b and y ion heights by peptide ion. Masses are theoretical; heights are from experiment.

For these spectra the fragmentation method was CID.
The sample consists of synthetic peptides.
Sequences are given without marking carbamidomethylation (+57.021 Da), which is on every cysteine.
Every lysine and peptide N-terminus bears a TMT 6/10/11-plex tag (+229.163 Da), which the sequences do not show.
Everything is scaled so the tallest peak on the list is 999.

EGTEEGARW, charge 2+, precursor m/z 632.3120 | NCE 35
905.411/220 y8
903.426/160 b7
848.390/40 y7
832.389/130 b6
775.367/480 b5
747.342/110 y6
646.325/400 b4
618.299/480 y5
530.267/999 b8++
517.282/290 b3
489.257/579 y4
432.235/40 y3
416.234/70 b2
361.198/40 y2
359.213/240 b1
205.097/30 y1

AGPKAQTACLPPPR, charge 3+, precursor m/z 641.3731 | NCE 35
1456.835/10 b10
1110.572/30 y10
1039.535/40 y9
911.477/100 y8
883.577/999 b5
874.500/80 b13++
825.974/10 b12++
812.539/110 b4
811.456/320 y13++
810.429/80 y7
782.945/130 y12++
777.447/80 b11++
739.392/110 y6
734.419/30 y11++
728.921/709 b10++
672.379/689 b9++
592.364/240 b8++
579.361/70 y5
556.845/150 b7++
506.321/240 b6++
466.277/420 y4
442.292/100 b5++
406.773/90 b4++
369.224/40 y3
358.229/40 b2
301.207/60 b1
272.172/20 y2

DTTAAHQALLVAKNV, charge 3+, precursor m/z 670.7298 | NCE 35
1184.756/40 y9
1056.698/70 y8
985.661/100 y7
890.030/20 b13++
872.577/210 y6
833.496/20 y14++
826.426/90 b6
759.493/340 y5
711.401/320 b12++
689.367/100 b5
675.883/100 b11++
660.424/280 y4
626.348/999 b10++
618.330/80 b4
592.882/20 y9++
589.387/230 y3
569.806/659 b9++
547.292/10 b3
528.853/50 y8++
513.264/529 b8++
477.746/400 b7++
413.716/80 b6++
345.197/40 b1

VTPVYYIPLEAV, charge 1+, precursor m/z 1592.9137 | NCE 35
1475.835/150 b11
1404.798/220 b10
1275.755/80 b9
1264.682/10 y11
1163.635/10 y10
1162.671/20 b8
1066.582/90 y9
1065.618/999 b7
952.534/539 b6
789.471/210 b5
626.407/80 b4
528.303/10 y5